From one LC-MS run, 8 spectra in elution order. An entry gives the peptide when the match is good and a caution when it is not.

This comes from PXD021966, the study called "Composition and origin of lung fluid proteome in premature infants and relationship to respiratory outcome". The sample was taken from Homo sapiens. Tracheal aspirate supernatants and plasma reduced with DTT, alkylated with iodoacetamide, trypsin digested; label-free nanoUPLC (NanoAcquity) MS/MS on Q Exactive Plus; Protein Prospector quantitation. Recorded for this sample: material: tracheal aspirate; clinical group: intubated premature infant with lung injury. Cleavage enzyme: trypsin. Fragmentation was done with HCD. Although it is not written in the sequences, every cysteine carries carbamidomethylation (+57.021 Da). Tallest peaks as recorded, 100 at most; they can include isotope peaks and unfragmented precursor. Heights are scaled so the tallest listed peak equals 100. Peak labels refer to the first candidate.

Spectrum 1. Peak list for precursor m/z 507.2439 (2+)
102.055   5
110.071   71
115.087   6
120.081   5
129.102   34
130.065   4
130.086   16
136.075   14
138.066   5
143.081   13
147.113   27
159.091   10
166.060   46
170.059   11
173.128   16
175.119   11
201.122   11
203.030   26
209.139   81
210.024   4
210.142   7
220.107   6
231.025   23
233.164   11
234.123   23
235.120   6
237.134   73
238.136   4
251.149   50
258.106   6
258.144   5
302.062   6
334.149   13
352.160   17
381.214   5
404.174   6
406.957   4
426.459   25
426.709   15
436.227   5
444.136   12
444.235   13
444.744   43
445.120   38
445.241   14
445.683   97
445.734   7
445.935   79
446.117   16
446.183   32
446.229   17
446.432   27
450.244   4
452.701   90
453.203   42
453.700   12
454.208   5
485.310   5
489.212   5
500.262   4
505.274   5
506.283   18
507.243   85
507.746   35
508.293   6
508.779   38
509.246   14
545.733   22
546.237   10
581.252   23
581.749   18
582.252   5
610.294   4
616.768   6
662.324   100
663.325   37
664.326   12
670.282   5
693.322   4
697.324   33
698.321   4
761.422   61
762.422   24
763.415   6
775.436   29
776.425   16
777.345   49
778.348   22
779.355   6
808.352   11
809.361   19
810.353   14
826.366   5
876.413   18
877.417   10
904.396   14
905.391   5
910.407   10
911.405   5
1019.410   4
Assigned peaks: y(1) +R (175.119), y(3) +NF (436.227), y(5) +PE (662.324), y(6) +D (777.345), y(7) +V (876.413), b(2) +HV (237.134), b(3) +D (352.160), b(3)-H2O (334.149), a(2) (209.139), precursor++ (507.243), E immonium (102.055), H immonium (110.071), F immonium (120.081), a(2) M+1 (210.142), b(2) M+1 (238.136), precursor++ M+1 (507.746), y(5) M+1 (663.325), y(5) M+2 (664.326), y(6) M+1 (778.348), y(6) M+2 (779.355), y(7) M+1 (877.417)
Candidates: {"HVDPENFR": "probable"}
Molecular formula: C44H64N14O14 | Monoisotopic mass: 1012.4726 Da | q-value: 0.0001

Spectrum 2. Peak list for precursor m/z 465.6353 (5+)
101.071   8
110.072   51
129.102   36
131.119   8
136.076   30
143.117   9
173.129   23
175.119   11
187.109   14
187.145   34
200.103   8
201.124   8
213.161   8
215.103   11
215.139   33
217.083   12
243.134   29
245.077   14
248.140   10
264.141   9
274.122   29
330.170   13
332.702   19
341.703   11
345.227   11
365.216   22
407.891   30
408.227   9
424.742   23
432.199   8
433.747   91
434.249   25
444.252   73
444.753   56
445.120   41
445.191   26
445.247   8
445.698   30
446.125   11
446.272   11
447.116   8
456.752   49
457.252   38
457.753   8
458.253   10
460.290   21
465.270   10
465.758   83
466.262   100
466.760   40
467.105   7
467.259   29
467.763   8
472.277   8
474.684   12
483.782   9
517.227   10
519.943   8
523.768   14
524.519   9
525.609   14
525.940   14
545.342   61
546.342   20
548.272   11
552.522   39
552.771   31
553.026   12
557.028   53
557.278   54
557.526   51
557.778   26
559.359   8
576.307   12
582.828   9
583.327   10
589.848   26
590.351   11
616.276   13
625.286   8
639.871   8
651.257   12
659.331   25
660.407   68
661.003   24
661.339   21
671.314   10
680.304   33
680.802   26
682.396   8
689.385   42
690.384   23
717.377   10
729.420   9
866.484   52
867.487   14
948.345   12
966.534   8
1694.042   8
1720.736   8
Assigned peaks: y(1) +R (175.119), y(3) +VA (345.227), y(5) +TV (545.342), y(6) +H (682.396), y(6)++ (341.703), y(8) +PS (866.484), y(8)++ (433.747), y(10)+++ +QV (365.216), y(11)++ +A (582.828), y(13)+++ +HL (472.277), y(14)+++ +C (525.609), y(17)+++ +YKD (661.003), b(2) +VD (215.103), b(10)++ (616.276), b(11)++ +Q (680.304), y(6)-H2O++ (332.702), y(8)-H2O++ (424.742), a(2) (187.109), Q immonium (101.071), H immonium (110.072), Y immonium (136.076), y(8)++ M+1 (434.249), y(14)+++ M+1 (525.940), y(5) M+1 (546.342), y(11)++ M+1 (583.327), y(17)+++ M+1 (661.339), b(11)++ M+1 (680.802), y(8) M+1 (867.487)
Candidates: {"VDEYKDCHLAQVPSHTVVAR": "confident"}
Molecular formula: C100H158N30O32S | Monoisotopic mass: 2323.1379 Da | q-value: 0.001

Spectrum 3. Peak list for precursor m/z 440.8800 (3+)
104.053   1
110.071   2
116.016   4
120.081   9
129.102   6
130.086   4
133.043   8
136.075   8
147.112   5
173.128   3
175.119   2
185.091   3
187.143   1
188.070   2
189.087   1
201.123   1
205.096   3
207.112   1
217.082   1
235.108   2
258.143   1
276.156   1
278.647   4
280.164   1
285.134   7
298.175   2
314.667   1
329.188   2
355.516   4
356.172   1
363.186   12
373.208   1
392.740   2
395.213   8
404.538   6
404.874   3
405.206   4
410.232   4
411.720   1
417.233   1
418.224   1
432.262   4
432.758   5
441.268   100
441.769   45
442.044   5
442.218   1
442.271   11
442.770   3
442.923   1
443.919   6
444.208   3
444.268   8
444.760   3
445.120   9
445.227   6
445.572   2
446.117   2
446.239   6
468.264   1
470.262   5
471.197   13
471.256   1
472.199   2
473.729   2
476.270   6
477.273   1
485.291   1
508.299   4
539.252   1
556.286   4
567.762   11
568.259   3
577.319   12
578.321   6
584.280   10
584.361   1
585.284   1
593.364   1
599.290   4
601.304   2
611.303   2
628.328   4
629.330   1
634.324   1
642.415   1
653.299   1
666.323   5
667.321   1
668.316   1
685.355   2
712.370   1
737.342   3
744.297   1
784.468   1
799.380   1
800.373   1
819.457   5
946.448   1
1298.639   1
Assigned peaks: y(1) +K (147.112), y(2) +E (276.156), y(3) +S (363.186), y(4) +L (476.270), y(5) +T (577.319), y(6) +C (737.342), b(2) +FH (285.134), b(3) +A (356.172), b(4) +D (471.197), b(5) +I (584.280), y(1)-H2O (129.102), y(1)-NH3 (130.086), y(2)-H2O (258.143), a(5) (556.286), H immonium (110.071), F immonium (120.081), C(cam) immonium (133.043), b(4) M+1 (472.199), y(4) M+1 (477.273), y(5) M+1 (578.321), b(5) M+1 (585.284)
Candidates: {"FHADICTLSEK": "confident"}
Molecular formula: C57H89N15O19S | Monoisotopic mass: 1319.6180 Da | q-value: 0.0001

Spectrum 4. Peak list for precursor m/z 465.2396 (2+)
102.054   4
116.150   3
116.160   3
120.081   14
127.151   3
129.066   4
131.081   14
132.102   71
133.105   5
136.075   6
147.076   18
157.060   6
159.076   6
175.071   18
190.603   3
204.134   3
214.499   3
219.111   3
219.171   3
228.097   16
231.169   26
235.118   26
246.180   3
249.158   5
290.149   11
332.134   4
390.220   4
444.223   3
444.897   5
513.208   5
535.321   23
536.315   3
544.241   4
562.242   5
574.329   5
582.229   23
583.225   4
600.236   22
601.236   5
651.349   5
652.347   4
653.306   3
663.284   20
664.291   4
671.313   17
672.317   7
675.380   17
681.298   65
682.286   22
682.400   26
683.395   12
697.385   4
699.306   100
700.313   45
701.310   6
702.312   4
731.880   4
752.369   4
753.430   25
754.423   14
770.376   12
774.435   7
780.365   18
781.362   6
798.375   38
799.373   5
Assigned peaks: y(1) +L (132.102), y(2) +V (231.169), b(2) +HP (235.118), b(4) +DY (513.208), b(5) +S (600.236), b(6) +V (699.306), b(7) +V (798.375), b(3)-H2O (332.134), b(5)-H2O (582.229), b(6)-H2O (681.298), b(7)-H2O (780.365), a(6) (671.313), a(7) (770.376), Y immonium (136.075), y(1) M+1 (133.105), b(5) M+1 (601.236), a(6) M+1 (672.317), b(6) M+1 (700.313), b(6) M+2 (701.310), b(6) M+3 (702.312), b(7)-H2O M+1 (781.362), b(7) M+1 (799.373)
Candidates: {"HPDYSVVL": "confident"}
Molecular formula: C43H64N10O13 | Monoisotopic mass: 928.4654 Da | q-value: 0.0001

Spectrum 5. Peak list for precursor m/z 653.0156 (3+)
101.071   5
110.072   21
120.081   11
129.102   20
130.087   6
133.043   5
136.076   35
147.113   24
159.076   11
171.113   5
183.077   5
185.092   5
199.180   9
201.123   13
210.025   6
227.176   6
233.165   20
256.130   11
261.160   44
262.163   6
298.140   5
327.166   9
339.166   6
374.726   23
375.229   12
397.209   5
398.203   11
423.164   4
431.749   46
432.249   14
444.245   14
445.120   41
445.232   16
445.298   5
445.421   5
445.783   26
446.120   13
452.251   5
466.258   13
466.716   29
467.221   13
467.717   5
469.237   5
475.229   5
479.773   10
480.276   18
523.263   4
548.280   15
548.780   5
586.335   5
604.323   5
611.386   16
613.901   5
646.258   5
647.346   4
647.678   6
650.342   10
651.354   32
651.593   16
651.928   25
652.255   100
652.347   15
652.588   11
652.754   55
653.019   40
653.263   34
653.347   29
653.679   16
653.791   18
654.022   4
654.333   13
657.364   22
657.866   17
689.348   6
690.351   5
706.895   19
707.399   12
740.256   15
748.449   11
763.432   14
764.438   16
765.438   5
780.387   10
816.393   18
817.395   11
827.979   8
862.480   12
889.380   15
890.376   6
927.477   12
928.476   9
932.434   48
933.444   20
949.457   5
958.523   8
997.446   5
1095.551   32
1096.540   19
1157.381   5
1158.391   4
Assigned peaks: y(1) +K (147.113), y(7) (780.387), y(10) +PAF (1095.551), y(10)++ (548.280), b(5) (611.386), b(6) +H (748.449), b(6)++ (374.726), b(7) +N (862.480), b(7)++ (431.749), b(8)++ +P (480.276), y(1)-H2O (129.102), y(1)-NH3 (130.087), precursor-NH3+++ (647.346), precursor+++ (653.019), H immonium (110.072), F immonium (120.081), C(cam) immonium (133.043), b(6)++ M+1 (375.229), b(7)++ M+1 (432.249), y(10)++ M+1 (548.780), precursor-NH3+++ M+1 (647.678)
Candidates: {"RVELLHNPAFCSLATTK": "probable"}
Molecular formula: C86H141N25O25S | Monoisotopic mass: 1956.0251 Da | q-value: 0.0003

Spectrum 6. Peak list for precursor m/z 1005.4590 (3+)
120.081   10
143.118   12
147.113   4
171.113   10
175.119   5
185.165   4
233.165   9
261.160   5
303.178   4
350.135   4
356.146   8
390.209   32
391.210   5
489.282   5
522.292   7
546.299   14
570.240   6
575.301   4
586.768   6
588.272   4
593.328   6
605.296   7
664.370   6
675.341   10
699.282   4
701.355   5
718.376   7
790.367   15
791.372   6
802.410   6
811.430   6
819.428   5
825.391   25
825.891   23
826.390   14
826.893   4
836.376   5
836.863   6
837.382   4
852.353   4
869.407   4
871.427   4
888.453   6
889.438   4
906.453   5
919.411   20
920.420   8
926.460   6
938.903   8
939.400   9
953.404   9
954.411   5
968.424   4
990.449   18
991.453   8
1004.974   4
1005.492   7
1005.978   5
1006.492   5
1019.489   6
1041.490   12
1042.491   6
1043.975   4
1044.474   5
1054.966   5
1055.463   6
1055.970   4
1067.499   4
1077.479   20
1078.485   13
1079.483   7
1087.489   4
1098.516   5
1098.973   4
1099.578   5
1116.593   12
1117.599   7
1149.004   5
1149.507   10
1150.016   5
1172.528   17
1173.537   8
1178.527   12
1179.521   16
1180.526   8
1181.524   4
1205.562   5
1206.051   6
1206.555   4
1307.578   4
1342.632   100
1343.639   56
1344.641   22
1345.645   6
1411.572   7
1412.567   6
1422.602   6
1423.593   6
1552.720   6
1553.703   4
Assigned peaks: y(1) +R (175.119), y(2) +Q (303.178), y(3) +S (390.209), y(4) +V (489.282), y(5) +G (546.299), y(6) +E (675.341), y(7) +D (790.367), y(8) +E (919.411), y(9) +A (990.449), y(10) +S (1077.479), y(11) +T (1178.527), y(12) +E (1307.578), y(13) +D (1422.602), y(19)++ (1054.966), y(21)++ +TS (1149.004), b(5) (605.296), b(6) +L (718.376), b(7) +T (819.428), b(8) +S (906.453), b(10) +PL (1116.593), b(5)-NH3 (588.272), b(6)-NH3 (701.355), b(8)-H2O (888.453), b(8)-NH3 (889.438), b(10)-NH3 (1099.578), a(2) (185.165), y(3) M+1 (391.210), y(7) M+1 (791.372), y(8) M+1 (920.420), y(9) M+1 (991.453), y(19)++ M+1 (1055.463), y(19)++ M+2 (1055.970), y(10) M+1 (1078.485), y(10) M+2 (1079.483), b(10) M+1 (1117.599), y(21)++ M+1 (1149.507), y(21)++ M+2 (1150.016), y(11) M+1 (1179.521), y(11) M+2 (1180.526), y(11) M+3 (1181.524)
Candidates: {"VLDNYLTSPLPEEVDETSAEDEGVSQR plus a sodium ion in place of a proton (+21.982 Da), site not determined": "probable"}

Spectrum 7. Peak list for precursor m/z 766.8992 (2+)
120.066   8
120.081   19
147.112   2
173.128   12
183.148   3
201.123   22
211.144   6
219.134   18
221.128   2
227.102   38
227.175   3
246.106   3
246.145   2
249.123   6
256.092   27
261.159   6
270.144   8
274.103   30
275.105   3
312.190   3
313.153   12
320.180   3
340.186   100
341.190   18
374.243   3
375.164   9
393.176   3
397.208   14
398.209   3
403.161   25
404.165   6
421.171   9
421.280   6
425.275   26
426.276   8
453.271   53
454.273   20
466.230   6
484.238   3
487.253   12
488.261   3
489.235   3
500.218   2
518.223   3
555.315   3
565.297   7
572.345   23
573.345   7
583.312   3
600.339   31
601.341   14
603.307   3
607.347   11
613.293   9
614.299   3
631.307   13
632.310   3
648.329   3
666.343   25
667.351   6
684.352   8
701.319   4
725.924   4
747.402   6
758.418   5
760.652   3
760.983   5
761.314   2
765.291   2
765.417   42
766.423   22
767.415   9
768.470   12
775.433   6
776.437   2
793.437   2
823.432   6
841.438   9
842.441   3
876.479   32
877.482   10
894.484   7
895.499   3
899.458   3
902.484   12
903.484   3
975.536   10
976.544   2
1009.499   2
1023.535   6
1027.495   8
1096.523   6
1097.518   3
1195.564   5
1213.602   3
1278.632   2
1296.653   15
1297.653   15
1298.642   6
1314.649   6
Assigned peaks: y(1) +T (120.066), y(2) +V (219.134), y(3) +T (320.180), y(9) (902.484), b(3) +DGT (274.103), b(4) +F (421.171), b(5) +P (518.223), b(6) +L (631.307), b(8) +PI (841.438), b(10) +GE (1027.495), b(12) +SV (1213.602), b(13) +T (1314.649), y(2)-H2O (201.123), b(3)-H2O (256.092), b(4)-H2O (403.161), b(5)-H2O (500.218), b(6)-H2O (613.293), b(8)-H2O (823.432), b(10)-H2O (1009.499), b(11)-H2O (1096.523), b(13)-H2O (1296.653), a(3) (246.106), a(4) (393.176), a(6) (603.307), int PIGE (397.208), int PLPI (421.280), int PIGES (484.238), int PLPIGE (607.347), F immonium (120.081), b(3) M+1 (275.105), int PIGE M+1 (398.209), b(4)-H2O M+1 (404.165), b(6)-H2O M+1 (614.299), b(6) M+1 (632.310), b(8) M+1 (842.441), y(9) M+1 (903.484), b(11)-H2O M+1 (1097.518), b(13)-H2O M+1 (1297.653)
Candidates: {"DGTFPLPIGESVTVT": "confident"}
Molecular formula: C69H109N15O24 | Monoisotopic mass: 1531.7770 Da | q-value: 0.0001

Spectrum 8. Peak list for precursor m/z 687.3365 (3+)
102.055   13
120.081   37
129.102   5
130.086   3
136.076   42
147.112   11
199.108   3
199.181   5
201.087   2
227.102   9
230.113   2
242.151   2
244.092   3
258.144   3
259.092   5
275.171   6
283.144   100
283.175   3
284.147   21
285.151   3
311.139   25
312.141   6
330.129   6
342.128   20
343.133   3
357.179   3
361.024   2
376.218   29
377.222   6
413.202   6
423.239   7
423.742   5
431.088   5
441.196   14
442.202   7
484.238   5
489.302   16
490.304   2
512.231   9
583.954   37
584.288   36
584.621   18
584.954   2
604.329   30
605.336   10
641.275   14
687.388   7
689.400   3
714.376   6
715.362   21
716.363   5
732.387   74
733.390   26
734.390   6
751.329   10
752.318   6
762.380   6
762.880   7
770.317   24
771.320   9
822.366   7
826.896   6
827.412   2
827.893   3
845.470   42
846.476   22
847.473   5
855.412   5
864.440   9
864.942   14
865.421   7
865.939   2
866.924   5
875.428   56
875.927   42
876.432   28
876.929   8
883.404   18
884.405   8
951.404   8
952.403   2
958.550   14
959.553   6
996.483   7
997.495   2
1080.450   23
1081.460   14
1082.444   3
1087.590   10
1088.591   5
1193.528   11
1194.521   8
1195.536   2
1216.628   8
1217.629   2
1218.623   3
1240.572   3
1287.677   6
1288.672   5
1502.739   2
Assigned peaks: none made
Candidates: none found